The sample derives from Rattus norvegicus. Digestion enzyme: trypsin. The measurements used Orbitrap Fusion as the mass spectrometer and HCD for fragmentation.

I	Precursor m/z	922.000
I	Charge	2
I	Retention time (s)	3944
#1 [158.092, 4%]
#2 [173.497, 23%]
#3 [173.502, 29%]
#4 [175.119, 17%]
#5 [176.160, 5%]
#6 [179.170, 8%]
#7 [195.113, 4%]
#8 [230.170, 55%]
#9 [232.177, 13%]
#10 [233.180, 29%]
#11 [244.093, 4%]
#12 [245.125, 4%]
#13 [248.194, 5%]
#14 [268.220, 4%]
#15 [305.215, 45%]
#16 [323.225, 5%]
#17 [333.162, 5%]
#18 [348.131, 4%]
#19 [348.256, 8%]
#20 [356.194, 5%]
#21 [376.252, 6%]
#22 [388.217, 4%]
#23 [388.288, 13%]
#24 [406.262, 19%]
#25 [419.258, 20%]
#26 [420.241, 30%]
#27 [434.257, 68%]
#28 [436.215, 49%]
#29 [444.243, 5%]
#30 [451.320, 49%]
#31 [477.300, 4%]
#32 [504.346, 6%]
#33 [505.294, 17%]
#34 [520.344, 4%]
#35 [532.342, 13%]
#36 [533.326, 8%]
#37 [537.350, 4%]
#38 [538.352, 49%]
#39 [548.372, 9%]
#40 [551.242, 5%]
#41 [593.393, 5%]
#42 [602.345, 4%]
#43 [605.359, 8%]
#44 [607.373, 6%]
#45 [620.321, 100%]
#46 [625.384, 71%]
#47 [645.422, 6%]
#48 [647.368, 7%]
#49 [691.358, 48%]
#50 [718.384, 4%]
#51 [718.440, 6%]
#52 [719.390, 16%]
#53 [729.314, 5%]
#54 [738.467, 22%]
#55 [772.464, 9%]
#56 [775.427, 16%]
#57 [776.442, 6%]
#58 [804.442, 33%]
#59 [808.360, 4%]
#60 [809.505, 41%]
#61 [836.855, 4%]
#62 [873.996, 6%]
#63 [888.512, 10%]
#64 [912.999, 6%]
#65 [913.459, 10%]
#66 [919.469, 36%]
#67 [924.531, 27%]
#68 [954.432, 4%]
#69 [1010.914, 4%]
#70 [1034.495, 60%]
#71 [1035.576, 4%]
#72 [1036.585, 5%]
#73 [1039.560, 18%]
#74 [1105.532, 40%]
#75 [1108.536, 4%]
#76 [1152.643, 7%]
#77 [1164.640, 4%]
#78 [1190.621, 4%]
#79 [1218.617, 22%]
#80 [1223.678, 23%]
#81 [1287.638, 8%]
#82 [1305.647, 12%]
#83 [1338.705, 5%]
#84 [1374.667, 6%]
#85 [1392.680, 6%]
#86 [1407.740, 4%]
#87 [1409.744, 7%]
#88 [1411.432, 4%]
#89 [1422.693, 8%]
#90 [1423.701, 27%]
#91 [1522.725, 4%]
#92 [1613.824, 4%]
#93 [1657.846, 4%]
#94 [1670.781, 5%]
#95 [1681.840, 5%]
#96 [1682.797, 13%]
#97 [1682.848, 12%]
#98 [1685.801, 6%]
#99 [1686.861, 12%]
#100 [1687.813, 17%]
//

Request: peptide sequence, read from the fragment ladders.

Since the precursor at m/z 922.000 has charge 2+, its neutral mass is 1841.985 Da.

With water plus a proton (19.018) as the starting point, the y ladder from the C-terminus reads:
y1 451.320: +432.302 = K(+304.21)
y2 538.352: +87.032 = S
y3 625.384: +87.032 = S
y4 738.467: +113.083 = L/I
y5 809.505: +71.038 = A
y6 924.531: +115.026 = D
y7 1039.560: +115.029 = D
y8 1152.643: +113.083 = L/I
y9 1223.678: +71.035 = A
y10 1338.705: +115.027 = D
y11 1409.744: +71.039 = A
Last y ion to whole peptide (MH+): 433.25 = E with the terminal +304.21

The b-ion series, read from the N-terminus, with a start of 1.007 (one proton):
b1 434.257: +433.250 = E with the terminal +304.21
b2 505.294: +71.037 = A
b3 620.321: +115.027 = D
b4 691.358: +71.037 = A
b5 804.442: +113.084 = L/I
b6 919.469: +115.027 = D
b7 1034.495: +115.026 = D
b8 1105.532: +71.037 = A
b9 1218.617: +113.085 = L/I
b10 1305.647: +87.030 = S
b11 1392.680: +87.033 = S
Spacing between the final b ion and MH+ minus water: 432.30 = K(+304.21)

The assignment is [TMTpro]-EADAIDDALSSK[TMTpro], and calculation gives its mass as 1841.987 Da. These steps cannot tell L from I.

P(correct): 0.99
Labelled peaks:
305.215  tag ion
406.262  a1
434.257  b1
451.320  y1
477.300  a2
505.294  b2
520.344  y2-H2O
538.352  y2
607.373  y3-H2O
620.321  b3
625.384  y3
691.358  b4
738.467  y4
776.442  a5
804.442  b5
809.505  y5
912.999  precursor-H2O²⁺
919.469  b6
924.531  y6
1034.495  b7
1039.560  y7
1105.532  b8
1152.643  y8
1190.621  a9
1218.617  b9
1223.678  y9
1287.638  b10-H2O
1305.647  b10
1338.705  y10
1374.667  b11-H2O
1392.680  b11
1409.744  y11